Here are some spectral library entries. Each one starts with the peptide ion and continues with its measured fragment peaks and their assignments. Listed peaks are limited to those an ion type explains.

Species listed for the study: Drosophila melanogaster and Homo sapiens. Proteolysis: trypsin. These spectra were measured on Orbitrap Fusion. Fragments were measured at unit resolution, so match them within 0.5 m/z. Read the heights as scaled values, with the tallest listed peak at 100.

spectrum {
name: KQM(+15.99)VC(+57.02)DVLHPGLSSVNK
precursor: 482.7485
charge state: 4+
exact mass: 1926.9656
110.30 [22] = imm H
129.28 [31] = b2++ or y1-H2O
147.21 [15] = y1
257.23 [4] = b2
261.24 [14] = y2
360.29 [5] = y3
386.27 [6] = b3-H2O
401.39 [9] = y8++
404.27 [34] = b3
405.28 [6] = b3 isotope
439.30 [11] = b7++
447.42 [100] = y4
469.69 [9] = y9++
503.24 [17] = b4
504.23 [5] = b4 isotope
526.43 [4] = y10++
534.27 [10] = y5
633.43 [16] = y12++
704.37 [11] = y7
705.32 [4] = y7 isotope
713.41 [6] = y13++
778.27 [7] = b6
801.36 [47] = y8
802.33 [15] = y8 isotope
}
Chance of being right: 99%

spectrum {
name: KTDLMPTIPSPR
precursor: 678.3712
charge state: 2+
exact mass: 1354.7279
175.06 [18] = y1
212.08 [12] = b2-H2O
230.10 [17] = b2
272.12 [9] = y2
440.18 [10] = b4-H2O
456.19 [28] = y4
457.24 [11] = y4 isotope
458.12 [12] = b4
589.13 [18] = b5
668.91 [34] = precursor-H2O++
767.33 [100] = y7
768.30 [24] = y7 isotope
898.34 [21] = y8
899.38 [13] = y8 isotope
1011.45 [16] = y9
1126.47 [18] = y10
1127.46 [11] = y10 isotope
1227.54 [11] = y11
}
Chance of being right: 99%

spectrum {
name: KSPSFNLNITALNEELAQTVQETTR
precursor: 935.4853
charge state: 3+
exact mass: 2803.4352
120.09 [40] = imm F
157.15 [27] = b3++
175.12 [28] = y1
201.04 [31] = b4++
377.16 [28] = y3
506.25 [48] = y4
634.25 [96] = y5
661.24 [64] = b6
733.27 [68] = y6
765.33 [61] = b14++
834.35 [96] = y7
835.36 [45] = y7 isotope
902.62 [39] = y16++
929.53 [29] = precursor-H2O+++
962.36 [96] = y8
963.32 [38] = y8 isotope
1001.53 [35] = b9
1033.49 [100] = y9
1034.30 [37] = y9 isotope
1072.37 [30] = y19++
1146.46 [44] = y10
}
Chance of being right: 99%

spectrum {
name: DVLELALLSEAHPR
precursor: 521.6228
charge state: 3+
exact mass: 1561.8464
187.36 [100] = a2
215.32 [52] = b2
272.31 [24] = y2
328.34 [7] = b3
348.92 [7] = y6++
405.45 [11] = y7++
409.28 [14] = y3
410.27 [3] = y3 isotope
457.27 [4] = b4
461.97 [13] = y8++
480.31 [16] = y4
481.30 [3] = y4 isotope
497.41 [15] = y9++
553.81 [15] = y10++
609.34 [20] = y5
610.30 [4] = y5 isotope
618.31 [9] = y11++
674.98 [18] = y12++
696.28 [61] = y6
697.22 [17] = y6 isotope
809.30 [46] = y7
810.25 [14] = y7 isotope
922.39 [22] = y8
923.37 [8] = y8 isotope
993.39 [16] = y9
994.36 [7] = y9 isotope
}
Chance of being right: 99%

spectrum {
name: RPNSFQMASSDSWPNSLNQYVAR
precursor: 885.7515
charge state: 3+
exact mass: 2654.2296
120.03 [18] = imm F
129.11 [38] = a1
136.08 [33] = imm Y
158.01 [13] = y1-NH3
159.09 [100] = imm W
173.14 [14] = y3++
175.13 [33] = y1
226.10 [25] = a2
246.12 [30] = y2
345.18 [18] = y3
431.30 [14] = b7++
508.20 [16] = y4
581.34 [92] = y10++
602.24 [13] = b5
636.26 [15] = y5
674.39 [14] = y11++
730.32 [19] = b6
750.26 [26] = y6
853.58 [24] = b15++ or y15-H2O++
861.23 [17] = b7
863.38 [22] = y7
932.32 [18] = b8
950.37 [23] = y8
951.36 [13] = y8 isotope
1027.36 [22] = y18++
1064.45 [17] = y9
1065.46 [13] = y9 isotope
1161.51 [85] = y10
1162.49 [54] = y10 isotope
}
Chance of being right: 99%